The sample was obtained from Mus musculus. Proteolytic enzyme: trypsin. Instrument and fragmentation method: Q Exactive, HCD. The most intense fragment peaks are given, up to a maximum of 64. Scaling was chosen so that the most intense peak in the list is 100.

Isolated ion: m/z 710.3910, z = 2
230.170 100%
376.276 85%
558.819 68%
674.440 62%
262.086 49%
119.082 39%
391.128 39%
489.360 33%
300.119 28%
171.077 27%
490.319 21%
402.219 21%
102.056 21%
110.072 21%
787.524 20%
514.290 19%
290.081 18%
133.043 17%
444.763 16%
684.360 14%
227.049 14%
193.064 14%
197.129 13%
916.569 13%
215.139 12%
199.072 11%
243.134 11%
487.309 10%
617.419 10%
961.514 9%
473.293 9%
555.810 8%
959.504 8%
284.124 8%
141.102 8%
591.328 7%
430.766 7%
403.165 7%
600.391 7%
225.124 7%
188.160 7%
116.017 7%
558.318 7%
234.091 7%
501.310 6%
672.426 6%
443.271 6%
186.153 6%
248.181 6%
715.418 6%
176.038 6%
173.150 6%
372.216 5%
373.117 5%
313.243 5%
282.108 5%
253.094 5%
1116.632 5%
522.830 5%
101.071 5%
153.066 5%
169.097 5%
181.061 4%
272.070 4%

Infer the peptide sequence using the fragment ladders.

The precursor has m/z 710.3910 and charge 2+, which gives a neutral mass of 1418.767 Da.

y-ion ladder, read starting at the C-terminus, from H2O plus a proton (19.018):
y1 376.276: +357.258 = K(+229.16)
y2 489.360: +113.084 = L/I
y3 617.419: +128.059 = Q
y4 674.440: +57.021 = G
y5 787.524: +113.084 = L/I
y6 916.569: +129.045 = E
Difference between MH+ and the last y ion: 503.21 = an unresolved gap

The b ions, taken from the N-terminus, build up from a proton (1.007):
b2 262.086: +261.079 = possibly C(+57.02) + T, or M(+15.99) + N (order not shown)
b3 391.128: +129.042 = E

Joining the ladders at b 391.128 and y 916.569: 113.09 = L/I

The steps fix {261.079}ELELGQLK(+229.16), where a mass stands for residues that they leave open. Any L could be I.

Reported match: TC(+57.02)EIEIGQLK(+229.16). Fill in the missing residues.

261.079 Da is TC(+57.02), whose residues add up to 261.078.
Total: 1418.764 Da calculated, 1418.767 Da from the precursor.

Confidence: 99%
Labelled peaks:
101.071 → immonium Q
102.056 → immonium E
133.043 → immonium C(cam)
230.170 → cleaved tag
234.091 → a2+
262.086 → b2+
373.117 → b3-H2O+
376.276 → y1+
391.128 → b3+
403.165 → C(+57.02)EI internal
489.360 → y2+
600.391 → y3-NH3+
617.419 → y3+
674.440 → y4+
787.524 → y5+
916.569 → y6+